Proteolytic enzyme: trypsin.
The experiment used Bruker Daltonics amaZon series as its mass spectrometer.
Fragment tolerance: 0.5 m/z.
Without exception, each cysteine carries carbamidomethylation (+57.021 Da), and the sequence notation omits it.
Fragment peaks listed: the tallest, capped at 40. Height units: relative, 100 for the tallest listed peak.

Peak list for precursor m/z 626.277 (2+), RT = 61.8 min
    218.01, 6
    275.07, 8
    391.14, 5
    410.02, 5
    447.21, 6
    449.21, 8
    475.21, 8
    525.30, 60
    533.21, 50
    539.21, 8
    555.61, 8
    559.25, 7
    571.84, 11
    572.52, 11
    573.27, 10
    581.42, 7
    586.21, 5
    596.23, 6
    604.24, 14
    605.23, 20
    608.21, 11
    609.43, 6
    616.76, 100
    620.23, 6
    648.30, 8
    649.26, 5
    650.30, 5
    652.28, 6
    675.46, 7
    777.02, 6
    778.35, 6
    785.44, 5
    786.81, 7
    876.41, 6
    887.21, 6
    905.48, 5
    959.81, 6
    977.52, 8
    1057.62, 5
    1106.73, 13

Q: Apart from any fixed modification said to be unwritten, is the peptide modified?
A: No reportable modification.

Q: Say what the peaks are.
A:
y2: 218.01
y3: 275.07
y5: 475.21
y6: 604.24
y7: 675.46
y9: 905.48
y10^2: 533.21
b6: 648.30
b7: 777.02
b9: 977.52
y6-H2O: 586.21
b5-H2O: 559.25
a6: 620.23

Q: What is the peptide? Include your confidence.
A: DACTEAESLGAK [99%]

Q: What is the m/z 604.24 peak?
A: Ion y6 is the peak at m/z 604.24: the last 6 residues (ESLGAK), charge 1+.

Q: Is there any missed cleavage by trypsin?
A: Missed sites: 0.

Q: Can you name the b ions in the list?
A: b6, b7 and b9.

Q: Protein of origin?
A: proton-translocating NAD(P)(+) transhydrogenase (pntA, A0A5K7YXW0, Desulfosarcina widdelii), residues 210 to 221.